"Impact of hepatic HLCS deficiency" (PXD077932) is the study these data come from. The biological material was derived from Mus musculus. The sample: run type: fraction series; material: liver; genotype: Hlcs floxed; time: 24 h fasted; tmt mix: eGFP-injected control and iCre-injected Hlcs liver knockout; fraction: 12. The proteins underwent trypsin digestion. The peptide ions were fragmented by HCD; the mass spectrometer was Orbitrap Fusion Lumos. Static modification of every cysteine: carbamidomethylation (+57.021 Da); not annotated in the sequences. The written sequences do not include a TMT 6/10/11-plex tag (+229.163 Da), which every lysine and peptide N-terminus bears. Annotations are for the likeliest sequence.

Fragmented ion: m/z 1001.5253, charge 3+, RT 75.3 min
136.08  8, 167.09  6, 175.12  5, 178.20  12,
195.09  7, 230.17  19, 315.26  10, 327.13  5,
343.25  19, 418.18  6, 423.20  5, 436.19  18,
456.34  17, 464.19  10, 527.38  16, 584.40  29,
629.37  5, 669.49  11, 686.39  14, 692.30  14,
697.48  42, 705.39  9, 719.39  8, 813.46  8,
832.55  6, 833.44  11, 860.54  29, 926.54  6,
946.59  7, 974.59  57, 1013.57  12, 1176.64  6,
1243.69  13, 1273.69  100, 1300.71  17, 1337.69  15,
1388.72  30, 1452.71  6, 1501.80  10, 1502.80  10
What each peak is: 175.12 = y1 +R; 629.37 = y7; 1337.69 = y13; 1452.71 = y14 +D; 343.25 = b1 +I; 456.34 = b2 +L; 527.38 = b3 +A; 584.40 = b4 +G; 697.48 = b5 +L; 860.54 = b6 +Y; 974.59 = b7 +N; 1243.69 = b10 +PGD; 1300.71 = b11 +G; 719.39 = b12++ +H; 833.44 = b14++ +ID; 813.46 = y9-CH4SO; 926.54 = y10-CH4SO; 1013.57 = y11-CH4SO; 1176.64 = y12-CH4SO; 1273.69 = y13-CH4SO; 1388.72 = y14-CH4SO; 1501.80 = y15-CH4SO; 315.26 = a1; 669.49 = a5; 832.55 = a6; 946.59 = a7; 167.09 = int(GH-CO); 195.09 = int(GH); 327.13 = int(PGDG); 423.20 = int(DGHI); 464.19 = int(PGDGH); 136.08 = imm Y; 230.17 = whole tag; 1502.80 = y15-CH4SO iso1
Best hit: ILAGLYNPGDGHIDPYSLTM(+15.99)ALAAGAR, 99%
Mods: oxidation on M20
Calculated monoisotopic mass: 3001.5534 Da
Mass error: +0.2 ppm
Protein match: Dimethylglycine dehydrogenase, mitochondrial (Dmgdh, Q9DBT9)
Species: Mus musculus
Precursor neutral mass: 3001.554 Da
Residues the ladder does not order: P8-D10, P15-M20, A21-A26